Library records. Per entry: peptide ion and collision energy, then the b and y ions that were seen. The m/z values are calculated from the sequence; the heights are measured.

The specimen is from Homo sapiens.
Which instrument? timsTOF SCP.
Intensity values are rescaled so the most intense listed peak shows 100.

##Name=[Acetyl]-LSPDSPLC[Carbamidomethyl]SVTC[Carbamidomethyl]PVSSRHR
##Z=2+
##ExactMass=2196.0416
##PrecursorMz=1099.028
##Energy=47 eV
468.28: 47 "y3"
999.45: 7 "b9"
1098.51: 91 "b10"
1099.54: 100 "y9"
1198.61: 7 "y10"

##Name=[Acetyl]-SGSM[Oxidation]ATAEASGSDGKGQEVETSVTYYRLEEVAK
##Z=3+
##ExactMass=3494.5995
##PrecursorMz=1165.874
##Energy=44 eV
317.22: 76 "y3"
421.14: 98 "b4"
446.26: 72 "y4"
492.18: 45 "b5"
575.30: 100 "y5"
636.34: 61 "y10²⁺"
844.49: 90 "y7"
864.34: 48 "b9"
1316.64: 100 "y24²⁺"
1352.16: 45 "y25²⁺"

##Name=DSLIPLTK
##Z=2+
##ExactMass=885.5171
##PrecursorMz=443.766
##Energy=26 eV
361.24: 92 "y3"
429.23: 100 "b4"
458.30: 92 "y4"
526.29: 90 "b5"
571.38: 81 "y5"
639.37: 64 "b6"
740.42: 58 "b7"

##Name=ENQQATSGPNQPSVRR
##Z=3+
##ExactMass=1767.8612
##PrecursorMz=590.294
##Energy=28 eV
307.69: 69 "y5²⁺"
372.15: 63 "b3"
477.27: 50 "y8²⁺"
500.21: 57 "b4"
505.78: 71 "y9²⁺"
549.29: 100 "y10²⁺"
599.82: 87 "y11²⁺"
635.34: 97 "y12²⁺"
672.29: 54 "b6"
699.37: 99 "y13²⁺"
763.40: 29 "y14²⁺"

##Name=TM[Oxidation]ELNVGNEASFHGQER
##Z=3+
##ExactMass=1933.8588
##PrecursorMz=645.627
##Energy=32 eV
249.09: 25 "b2"
313.65: 65 "y5²⁺"
378.13: 31 "b3"
489.24: 100 "y4"
491.22: 29 "b4"
605.26: 27 "b5"
616.28: 96 "y11²⁺"
626.30: 54 "y5"
665.81: 64 "y12²⁺"
704.33: 23 "b6"
722.83: 66 "y13²⁺"
761.35: 32 "b7"
773.37: 36 "y6"
779.37: 28 "y14²⁺"
843.90: 88 "y15²⁺"
860.40: 34 "y7"
931.44: 56 "y8"
1060.48: 24 "y9"
1174.52: 17 "y10"
1231.55: 34 "y11"

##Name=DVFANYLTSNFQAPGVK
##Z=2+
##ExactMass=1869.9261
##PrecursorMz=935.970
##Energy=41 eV
362.17: 55 "b3"
400.26: 100 "y4"
433.21: 46 "b4"
471.29: 70 "y5"
547.25: 61 "b5"
599.35: 15 "y6"
710.31: 62 "b6"
746.42: 20 "y7"
823.40: 31 "b7"
860.46: 44 "y8"
924.45: 16 "b8"
947.49: 37 "y9"
1048.54: 28 "y10"
1161.63: 29 "y11"
1324.69: 60 "y12"

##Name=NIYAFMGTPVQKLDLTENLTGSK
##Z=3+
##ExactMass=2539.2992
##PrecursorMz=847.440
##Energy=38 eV
228.13: 50 "b2"
291.17: 58 "y3"
391.20: 100 "b3"
392.21: 73 "y4"
462.23: 88 "b4"
481.76: 92 "y9²⁺"
609.30: 31 "b5"
619.34: 75 "y6"
659.86: 95 "y12²⁺"
723.89: 73 "y13²⁺"
732.39: 8 "b13²⁺"
740.34: 37 "b6"
748.38: 49 "y7"
789.90: 61 "b14²⁺"
797.37: 31 "b7"
821.95: 47 "y15²⁺"
849.43: 70 "y8"
898.41: 55 "b8"
900.99: 63 "y17²⁺"
962.52: 18 "y9"
966.51: 93 "y18²⁺"
1040.04: 58 "y19²⁺"
1075.56: 56 "y20²⁺"
1077.54: 57 "y10"
1094.53: 85 "b10"
1157.09: 52 "y21²⁺"
1318.72: 63 "y12"

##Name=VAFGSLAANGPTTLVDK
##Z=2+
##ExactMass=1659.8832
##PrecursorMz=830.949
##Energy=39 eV
262.14: 83 "y2"
318.18: 46 "b3"
361.21: 83 "y3"
375.20: 100 "b4"
462.23: 33 "b5"
474.29: 60 "y4"
575.32: 94 "b6"
575.34: 96 "y5"
646.36: 38 "b7"
717.39: 82 "b8"
773.44: 43 "y7"
830.46: 36 "y8"
831.44: 72 "b9"
888.46: 56 "b10"
944.50: 42 "y9"
1015.54: 87 "y10"
1086.56: 35 "b12"
1086.58: 40 "y11"
1187.61: 32 "b13"
1199.66: 79 "y12"

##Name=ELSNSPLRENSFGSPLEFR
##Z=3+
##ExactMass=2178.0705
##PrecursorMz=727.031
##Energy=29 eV
243.13: 75 "b2"
322.19: 82 "y2"
330.17: 49 "b3"
331.19: 50 "y5²⁺"
374.70: 43 "y6²⁺"
476.75: 16 "y8²⁺"
520.26: 49 "y9²⁺"
531.24: 22 "b5"
564.31: 26 "y4"
570.79: 69 "b10²⁺"
577.29: 100 "y10²⁺"
614.30: 61 "b11²⁺"
661.37: 89 "y5"
687.84: 68 "b12²⁺"
716.35: 51 "b13²⁺"
719.86: 84 "y12²⁺"
748.40: 42 "y6"
759.86: 29 "b14²⁺"
805.42: 56 "y7"
808.39: 75 "b15²⁺"
824.93: 45 "y14²⁺"
868.44: 15 "y15²⁺"
925.46: 19 "y16²⁺"
952.49: 56 "y8"
968.98: 67 "y17²⁺"
1039.52: 33 "y9"
1153.56: 11 "y10"

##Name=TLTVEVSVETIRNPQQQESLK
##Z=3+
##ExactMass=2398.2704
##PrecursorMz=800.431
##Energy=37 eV
316.19: 49 "b3"
347.23: 36 "y3"
415.26: 26 "b4"
476.27: 19 "y4"
479.25: 28 "y8²⁺"
536.28: 45 "y9²⁺"
544.30: 50 "b5"
604.33: 21 "y5"
614.33: 19 "y10²⁺"
643.37: 46 "b6"
670.87: 54 "y11²⁺"
721.39: 29 "y12²⁺"
721.90: 32 "b13²⁺"
732.39: 3 "y6"
785.91: 46 "y13²⁺"
835.45: 27 "y14²⁺"
878.96: 84 "y15²⁺"
928.50: 19 "y16²⁺"
957.50: 7 "y8"
958.51: 26 "b9"
993.02: 100 "y17²⁺"
1042.55: 68 "y18²⁺"
1070.55: 24 "b19²⁺"
1071.54: 10 "y9"
1093.08: 27 "y19²⁺"
1227.64: 20 "y10"
1669.89: 16 "y14"

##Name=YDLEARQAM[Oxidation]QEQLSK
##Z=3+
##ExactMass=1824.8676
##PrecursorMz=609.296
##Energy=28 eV
279.10: 45 "b2"
392.18: 18 "b3"
438.71: 15 "b7²⁺"
440.22: 41 "y7²⁺"
475.29: 45 "y4"
521.22: 45 "b4"
547.75: 50 "b9²⁺"
604.33: 24 "y5"
611.78: 68 "b10²⁺"
653.33: 81 "y11²⁺"
717.85: 84 "y12²⁺"
732.39: 8 "y6"
774.40: 37 "y13²⁺"
831.91: 100 "y14²⁺"
876.42: 33 "b7"
950.46: 26 "y8"
1078.52: 18 "y9"

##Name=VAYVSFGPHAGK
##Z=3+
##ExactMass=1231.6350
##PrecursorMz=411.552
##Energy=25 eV
412.23: 46 "y4"
509.28: 100 "y5"
520.28: 40 "b5"
566.30: 59 "y6"
567.29: 96 "y11²⁺"
713.37: 16 "y7"
800.40: 50 "y8"
899.47: 46 "y9"